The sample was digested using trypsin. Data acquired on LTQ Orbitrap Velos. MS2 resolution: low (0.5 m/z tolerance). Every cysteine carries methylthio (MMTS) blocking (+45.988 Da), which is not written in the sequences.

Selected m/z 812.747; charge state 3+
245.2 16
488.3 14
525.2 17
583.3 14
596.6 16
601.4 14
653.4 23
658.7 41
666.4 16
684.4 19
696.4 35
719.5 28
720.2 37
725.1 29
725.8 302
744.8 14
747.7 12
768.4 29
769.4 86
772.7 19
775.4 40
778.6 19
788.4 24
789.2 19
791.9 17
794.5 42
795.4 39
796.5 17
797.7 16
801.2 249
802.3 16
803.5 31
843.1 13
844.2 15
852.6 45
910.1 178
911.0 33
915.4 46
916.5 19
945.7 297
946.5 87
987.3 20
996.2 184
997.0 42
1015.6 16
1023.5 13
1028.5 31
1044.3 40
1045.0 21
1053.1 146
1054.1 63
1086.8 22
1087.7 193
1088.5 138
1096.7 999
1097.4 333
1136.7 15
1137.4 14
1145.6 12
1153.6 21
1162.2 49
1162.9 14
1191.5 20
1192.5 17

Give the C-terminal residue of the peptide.
K, that is, lysine.

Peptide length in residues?
The peptide has 21 residues.

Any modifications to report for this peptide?
The answer is no.

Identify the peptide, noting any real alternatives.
{"LMSNTADQSLALYIFDQHLQK": "very high"}

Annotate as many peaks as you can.
653.4 is y5, 768.4 is y6 +D, 915.4 is y7 +F, 1028.5 is y8 +I, 788.4 is y13^2, 852.6 is y14^2 +Q, 910.1 is y15^2 +D, 945.7 is y16^2 +A, 996.2 is y17^2 +T, 1053.1 is y18^2 +N, 1096.7 is y19^2 +S, 1162.2 is y20^2 +M, 775.4 is y20^3, 1087.7 is y19-18^2, 725.8 is y19-18^3 or y19-17^3, 769.4 is y20-18^3 or y20-17^3, 916.5 is y7 isotope